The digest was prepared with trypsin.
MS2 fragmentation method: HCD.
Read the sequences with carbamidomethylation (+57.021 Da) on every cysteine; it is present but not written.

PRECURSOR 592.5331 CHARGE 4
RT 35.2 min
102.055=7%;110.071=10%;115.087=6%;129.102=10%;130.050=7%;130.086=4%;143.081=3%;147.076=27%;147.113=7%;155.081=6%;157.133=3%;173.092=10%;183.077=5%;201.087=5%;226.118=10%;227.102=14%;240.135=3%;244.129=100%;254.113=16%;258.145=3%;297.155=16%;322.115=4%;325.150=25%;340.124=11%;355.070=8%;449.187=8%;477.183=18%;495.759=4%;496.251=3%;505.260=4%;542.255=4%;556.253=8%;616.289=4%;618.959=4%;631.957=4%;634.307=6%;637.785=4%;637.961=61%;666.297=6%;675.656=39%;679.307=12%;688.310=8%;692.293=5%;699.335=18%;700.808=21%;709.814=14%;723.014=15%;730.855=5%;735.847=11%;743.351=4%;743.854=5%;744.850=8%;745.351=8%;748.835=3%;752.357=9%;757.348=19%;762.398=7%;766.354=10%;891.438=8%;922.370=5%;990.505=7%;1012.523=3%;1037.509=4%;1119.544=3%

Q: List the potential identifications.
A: EAAALGSRGSCSTEVEKETQEK (confident, 99%)

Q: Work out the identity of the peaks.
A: 147.113 y1, 505.260 y4, 634.307 y5, 762.398 y6, 891.438 y7, 990.505 y8, 495.759 y8 2+, 1119.544 y9, 618.959 y16 3+, 637.961 y17 3+, 675.656 y18 3+, 699.335 y19 3+, 723.014 y20 3+, 201.087 b2, 129.102 y1-H2O, 130.086 y1-NH3, 258.145 y2-H2O, 616.289 y5-H2O, 183.077 b2-H2O, 254.113 b3-H2O, 325.150 b4-H2O, 102.055 a1, 173.092 a2, 244.129 a3, 115.087 internal-AA-CO, 143.081 internal-AA

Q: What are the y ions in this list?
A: y1, y4, y5, y6, y7, y8, y9, y16, y17, y18, y19 and y20.